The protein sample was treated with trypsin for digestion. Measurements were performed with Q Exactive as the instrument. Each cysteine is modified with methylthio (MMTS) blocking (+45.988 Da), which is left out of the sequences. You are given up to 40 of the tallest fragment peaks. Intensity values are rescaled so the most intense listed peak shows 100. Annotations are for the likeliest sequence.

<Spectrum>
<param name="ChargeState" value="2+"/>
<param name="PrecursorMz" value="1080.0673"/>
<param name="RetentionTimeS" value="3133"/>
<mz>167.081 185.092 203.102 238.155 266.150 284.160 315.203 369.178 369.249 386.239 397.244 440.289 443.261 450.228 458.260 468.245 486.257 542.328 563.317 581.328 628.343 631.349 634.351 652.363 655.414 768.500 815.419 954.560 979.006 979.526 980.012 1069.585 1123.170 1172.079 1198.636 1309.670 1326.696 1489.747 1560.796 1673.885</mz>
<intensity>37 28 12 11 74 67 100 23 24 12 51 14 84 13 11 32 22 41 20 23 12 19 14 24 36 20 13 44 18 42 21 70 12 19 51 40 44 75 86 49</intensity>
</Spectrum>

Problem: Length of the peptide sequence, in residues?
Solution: Number of residues: 21.

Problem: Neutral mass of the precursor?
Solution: The expression (m/z − 1.00728) × 2 evaluates to 2158.120 Da.

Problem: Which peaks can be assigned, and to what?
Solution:
ion	m/z
b2-H2O	185.092
b2	203.102
int(PSV-H2O)	266.150
int(PSV)	284.160
y3	315.203
b4-H2O	369.178
y4	386.239
int(PSVI)	397.244
y5	443.261
a5	458.260
b5-H2O	468.245
b5	486.257
y6	542.328
b6-H2O	581.328
int(PSVIAY)	631.349
b7-H2O	652.363
y7	655.414
y8	768.500
b8-H2O	815.419
y10	954.560
y19(2+)	979.006
y11	1069.585
y12	1198.636
y13-NH3	1309.670
y13	1326.696
y14	1489.747
y15	1560.796
y16	1673.885

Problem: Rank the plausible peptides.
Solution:
* TTPSVIAYQEN(+0.98)GEILVGAPAK	99%

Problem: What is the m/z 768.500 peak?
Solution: m/z 768.500 = y8; the last 8 residues (ILVGAPAK), charge 1+.